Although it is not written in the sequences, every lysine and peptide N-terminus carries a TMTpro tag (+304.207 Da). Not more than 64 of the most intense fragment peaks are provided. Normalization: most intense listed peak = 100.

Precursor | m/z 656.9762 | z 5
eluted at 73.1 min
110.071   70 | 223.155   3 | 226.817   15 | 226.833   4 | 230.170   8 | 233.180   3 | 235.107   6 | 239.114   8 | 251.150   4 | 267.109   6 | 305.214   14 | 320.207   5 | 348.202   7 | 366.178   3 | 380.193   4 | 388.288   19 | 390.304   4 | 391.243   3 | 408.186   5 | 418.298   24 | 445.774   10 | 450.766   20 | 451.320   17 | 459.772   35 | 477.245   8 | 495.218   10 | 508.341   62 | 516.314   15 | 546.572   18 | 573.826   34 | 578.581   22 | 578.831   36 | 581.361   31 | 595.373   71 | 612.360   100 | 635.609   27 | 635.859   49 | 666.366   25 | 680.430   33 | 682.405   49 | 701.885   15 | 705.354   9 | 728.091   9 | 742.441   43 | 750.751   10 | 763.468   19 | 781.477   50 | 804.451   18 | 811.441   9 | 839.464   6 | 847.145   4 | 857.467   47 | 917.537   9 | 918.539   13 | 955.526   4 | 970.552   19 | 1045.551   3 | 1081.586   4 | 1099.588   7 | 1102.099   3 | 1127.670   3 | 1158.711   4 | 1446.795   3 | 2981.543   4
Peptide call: IYVTHLDANAKPLHEIDFSGK (firm)
Modified residues: only the fixed ones
Bonds covered: 18 of 20
Source protein: tRNA (guanosine(18)-2'-O)-methyltransferase (spoU, Q6MNP1)
Stretches of unproven order: A8-N9, P12-L13
Peak labels:
y1	451.320
y2	508.341
y3	595.373
y4	742.441
y5	857.467
y6	970.552
y7	1099.588
y10	1446.795
y15^3+	750.751
b1	418.298
b2	581.361
b3	680.430
b4	781.477
b5	918.539
b5^2+	459.772
b6^2+	516.314
b7^2+	573.826
b9^2+	666.366
b10^2+	701.885
b11^3+	612.360
b13^3+	682.405
b14^3+	728.091
b17^3+	847.145
y5-H2O	839.464
y7-H2O	1081.586
b4-H2O	763.468
b5-H2O^2+	450.766
a1	390.304
int HL-CO	223.155
int FS	235.107
int TH	239.114
int HL	251.150
int HE	267.109
int PLH	348.202
int HLD	366.178
int LHE	380.193
int PLHE	477.245
int HEID	495.218
int PLHEID	705.354
imm(H)	110.071
intact tag	305.214

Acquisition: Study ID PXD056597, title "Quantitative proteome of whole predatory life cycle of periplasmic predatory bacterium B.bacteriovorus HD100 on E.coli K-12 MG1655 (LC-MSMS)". Sample species: Bdellovibrio bacteriovorus HD100. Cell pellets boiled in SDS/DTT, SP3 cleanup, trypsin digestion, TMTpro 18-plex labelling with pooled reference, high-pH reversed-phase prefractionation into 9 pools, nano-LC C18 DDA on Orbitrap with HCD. Experimental condition: strain: HD100 and K-12 MG1655; material: cell pellet; genotype: wild type; medium: Ca/HEPES buffer. Proteolysis was carried out with trypsin. Which instrument? Orbitrap Fusion Lumos.